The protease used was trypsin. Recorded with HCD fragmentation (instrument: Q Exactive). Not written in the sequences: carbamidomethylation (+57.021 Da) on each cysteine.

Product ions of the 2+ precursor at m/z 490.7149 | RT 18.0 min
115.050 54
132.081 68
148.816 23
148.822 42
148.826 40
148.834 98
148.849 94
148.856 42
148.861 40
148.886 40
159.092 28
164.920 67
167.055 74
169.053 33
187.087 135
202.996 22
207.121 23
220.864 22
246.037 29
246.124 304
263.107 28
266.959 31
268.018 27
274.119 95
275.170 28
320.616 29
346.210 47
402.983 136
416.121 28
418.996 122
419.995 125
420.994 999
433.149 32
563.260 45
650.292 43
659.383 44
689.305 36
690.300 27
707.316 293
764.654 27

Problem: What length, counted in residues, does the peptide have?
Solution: Residue count: 9.

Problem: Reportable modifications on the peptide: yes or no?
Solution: No reportable modification.

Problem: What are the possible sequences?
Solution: SWGSGCAQK
Certainty: near certain, 99%

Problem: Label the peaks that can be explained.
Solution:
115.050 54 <?>
132.081 68 <?>
148.816 23 <?>
148.822 42 <?>
148.826 40 <?>
148.834 98 <?>
148.849 94 <?>
148.856 42 <?>
148.861 40 <?>
148.886 40 <?>
159.092 28 <imm W>
164.920 67 <?>
167.055 74 <?>
169.053 33 <?>
187.087 135 <?>
202.996 22 <?>
207.121 23 <?>
220.864 22 <?>
246.037 29 <?>
246.124 304 <a2>
263.107 28 <?>
266.959 31 <?>
268.018 27 <?>
274.119 95 <b2>
275.170 28 <y2>
320.616 29 <?>
346.210 47 <y3>
402.983 136 <?>
416.121 28 <?>
418.996 122 <?>
419.995 125 <?>
420.994 999 <?>
433.149 32 <?>
563.260 45 <y5>
650.292 43 <y6>
659.383 44 <?>
689.305 36 <y7-H2O>
690.300 27 <?>
707.316 293 <y7>
764.654 27 <?>